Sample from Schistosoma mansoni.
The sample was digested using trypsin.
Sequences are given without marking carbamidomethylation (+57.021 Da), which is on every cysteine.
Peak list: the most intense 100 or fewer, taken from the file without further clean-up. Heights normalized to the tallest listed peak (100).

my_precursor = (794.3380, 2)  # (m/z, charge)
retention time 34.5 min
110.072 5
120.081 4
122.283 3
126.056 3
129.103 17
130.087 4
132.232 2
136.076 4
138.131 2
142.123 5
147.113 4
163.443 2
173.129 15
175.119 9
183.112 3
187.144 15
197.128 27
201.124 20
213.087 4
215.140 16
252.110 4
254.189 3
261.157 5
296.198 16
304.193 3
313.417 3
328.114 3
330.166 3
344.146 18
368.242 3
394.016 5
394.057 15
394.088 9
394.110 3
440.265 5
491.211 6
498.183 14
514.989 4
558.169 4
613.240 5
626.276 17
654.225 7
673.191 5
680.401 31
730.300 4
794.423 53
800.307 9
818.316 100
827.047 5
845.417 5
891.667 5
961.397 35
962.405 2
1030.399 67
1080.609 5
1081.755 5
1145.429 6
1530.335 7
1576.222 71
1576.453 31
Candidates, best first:
1. ITVEDPDPDDDDNK (confidence 99%)
Formula: C64H98N16O31 | Monoisotopic mass: 1586.6584 Da | Precursor error: +1.9 ppm | Backbone bonds with an ion: 7 of 13 | Precursor neutral mass: 1586.661 Da | Order not shown by the fragments: I1-T2, V3-E4, P6-D7, P8-D10
Marked peaks:
818.316	y7
1030.399	y9
197.128	b2-H2O
344.146	internal-VED
129.103	y1-H2O
296.198	b3-H2O
215.140	b2
187.144	a2
800.307	y7-H2O
1145.429	y10
491.211	y4
261.157	y2
147.113	y1
130.087	y1-NH3
558.169	internal-PDDDD
330.166	internal-TVE
328.114	internal-DPD